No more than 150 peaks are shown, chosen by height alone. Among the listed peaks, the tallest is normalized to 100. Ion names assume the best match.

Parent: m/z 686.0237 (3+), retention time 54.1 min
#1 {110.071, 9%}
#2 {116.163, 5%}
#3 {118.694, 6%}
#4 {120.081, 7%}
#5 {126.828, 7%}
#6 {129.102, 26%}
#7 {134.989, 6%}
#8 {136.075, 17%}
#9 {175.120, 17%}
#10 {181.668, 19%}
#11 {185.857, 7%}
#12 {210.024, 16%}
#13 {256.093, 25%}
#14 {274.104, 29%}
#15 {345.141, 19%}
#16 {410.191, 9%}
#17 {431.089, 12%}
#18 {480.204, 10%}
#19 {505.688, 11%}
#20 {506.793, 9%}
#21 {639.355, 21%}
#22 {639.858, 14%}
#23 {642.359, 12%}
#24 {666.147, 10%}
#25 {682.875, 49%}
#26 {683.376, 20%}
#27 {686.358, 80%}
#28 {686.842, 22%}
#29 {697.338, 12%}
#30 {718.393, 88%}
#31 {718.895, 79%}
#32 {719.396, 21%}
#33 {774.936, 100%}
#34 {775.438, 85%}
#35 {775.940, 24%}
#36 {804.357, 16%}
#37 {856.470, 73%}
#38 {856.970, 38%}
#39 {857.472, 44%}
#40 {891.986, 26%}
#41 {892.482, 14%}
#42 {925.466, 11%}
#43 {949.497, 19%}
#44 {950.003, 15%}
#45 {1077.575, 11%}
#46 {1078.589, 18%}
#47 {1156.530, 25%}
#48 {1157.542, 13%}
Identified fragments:
* 110.071 = imm(H)
* 136.075 = imm(Y)
* 175.120 = y1
* 256.093 = b3-H2O
* 274.104 = b3
* 345.141 = b4
* 639.355 = y12²⁺
* 639.858 = y12²⁺ iso1
* 682.875 = y13²⁺
* 683.376 = y13²⁺ iso1
* 718.393 = y14²⁺
* 718.895 = y14²⁺ iso1
* 719.396 = y14²⁺ iso2
* 774.936 = y15²⁺
* 775.438 = y15²⁺ iso1
* 775.940 = y15²⁺ iso2
* 856.470 = y16²⁺
* 856.970 = y16²⁺ iso1
* 857.472 = y16²⁺ iso2
* 891.986 = y17²⁺
* 892.482 = y17²⁺ iso1
* 949.497 = y18²⁺
* 950.003 = y18²⁺ iso1
Likeliest peptide: ASDAYLASGAHRPTPTITAR
Conf.: fairly high
Modifications: none
Elemental formula: C88H142N28O29
Precursor error: -0.2 ppm
Explained intensity: 69%
Observed mass: 2055.049 Da
Order taken from the database: A1-S2, G9-A19

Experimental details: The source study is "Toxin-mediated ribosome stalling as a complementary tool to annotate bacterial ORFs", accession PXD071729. Sample organism: Mycobacterium tuberculosis H37Rv. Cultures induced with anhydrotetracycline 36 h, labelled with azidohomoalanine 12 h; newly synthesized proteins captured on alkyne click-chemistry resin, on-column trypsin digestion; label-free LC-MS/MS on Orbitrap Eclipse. The proteins were cleaved with trypsin. The mass spectrometer used for acquisition was Orbitrap Eclipse.